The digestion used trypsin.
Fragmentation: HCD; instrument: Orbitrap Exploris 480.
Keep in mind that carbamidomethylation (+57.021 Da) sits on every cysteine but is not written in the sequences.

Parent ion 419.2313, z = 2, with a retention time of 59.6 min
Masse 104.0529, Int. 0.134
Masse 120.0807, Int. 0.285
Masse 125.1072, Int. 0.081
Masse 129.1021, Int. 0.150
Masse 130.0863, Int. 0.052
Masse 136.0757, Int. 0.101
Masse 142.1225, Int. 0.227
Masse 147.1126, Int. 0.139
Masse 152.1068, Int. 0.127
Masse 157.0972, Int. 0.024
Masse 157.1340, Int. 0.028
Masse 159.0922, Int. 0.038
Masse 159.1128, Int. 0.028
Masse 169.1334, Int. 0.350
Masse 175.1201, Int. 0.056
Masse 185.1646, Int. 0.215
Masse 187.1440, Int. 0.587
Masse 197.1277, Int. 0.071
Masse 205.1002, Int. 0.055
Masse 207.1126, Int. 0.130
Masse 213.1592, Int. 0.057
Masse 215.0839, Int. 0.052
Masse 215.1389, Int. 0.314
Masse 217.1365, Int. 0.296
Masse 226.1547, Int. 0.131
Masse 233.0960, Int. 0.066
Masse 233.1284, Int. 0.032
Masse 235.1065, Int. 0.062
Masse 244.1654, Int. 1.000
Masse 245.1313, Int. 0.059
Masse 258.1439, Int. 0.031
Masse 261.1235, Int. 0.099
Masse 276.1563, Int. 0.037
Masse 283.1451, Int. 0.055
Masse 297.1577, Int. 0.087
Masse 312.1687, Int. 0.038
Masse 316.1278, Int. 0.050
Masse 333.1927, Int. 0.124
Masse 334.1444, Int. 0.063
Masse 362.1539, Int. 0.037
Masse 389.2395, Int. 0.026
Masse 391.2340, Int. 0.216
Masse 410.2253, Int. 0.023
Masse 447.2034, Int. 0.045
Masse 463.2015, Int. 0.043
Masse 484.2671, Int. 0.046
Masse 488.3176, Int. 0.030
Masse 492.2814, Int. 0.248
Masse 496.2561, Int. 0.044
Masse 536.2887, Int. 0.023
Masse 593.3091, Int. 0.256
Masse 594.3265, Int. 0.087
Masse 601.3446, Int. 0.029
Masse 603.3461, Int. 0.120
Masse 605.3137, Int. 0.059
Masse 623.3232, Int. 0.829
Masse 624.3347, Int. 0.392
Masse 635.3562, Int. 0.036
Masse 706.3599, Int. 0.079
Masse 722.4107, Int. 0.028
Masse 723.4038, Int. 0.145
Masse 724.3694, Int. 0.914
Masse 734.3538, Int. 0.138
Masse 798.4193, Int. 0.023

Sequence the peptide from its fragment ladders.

Precursor (2+) at m/z 419.2313: neutral mass 836.448 Da.

y ladder, starting at 19.018 for water plus a proton, read from the C-terminus:
y1 147.1126: +128.0948 = K
y2 244.1654: +97.0528 = P
y3 391.2340: +147.0686 = F
y4 492.2814: +101.0474 = T
y5 623.3232: +131.0418 = M
y6 724.3694: +101.0462 = T
The whole peptide (MH+) lies 113.09 above the last y ion, matching L/I

The sequence assigned to this spectrum is LTMTFPK, and its computed mass is 836.447 Da. The masses do not tell L from I, so that choice is not read from the ladders.

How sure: 99%
Peak labels: 147.1126 is y1 | 244.1654 is y2 | 391.2340 is y3 | 492.2814 is y4 | 623.3232 is y5 | 724.3694 is y6 | 215.1389 is b2 | 129.1021 is y1-H2O | 130.0863 is y1-NH3 | 226.1547 is y2-H2O | 605.3137 is y5-H2O | 706.3599 is y6-H2O | 197.1277 is b2-H2O | 187.1440 is a2 | 410.2253 is prec-H2O²⁺ | 205.1002 is int TM-CO | 215.0839 is int TM-H2O | 233.0960 is int TM | 334.1444 is int TMT | 104.0529 is imm(M) | 120.0807 is imm(F)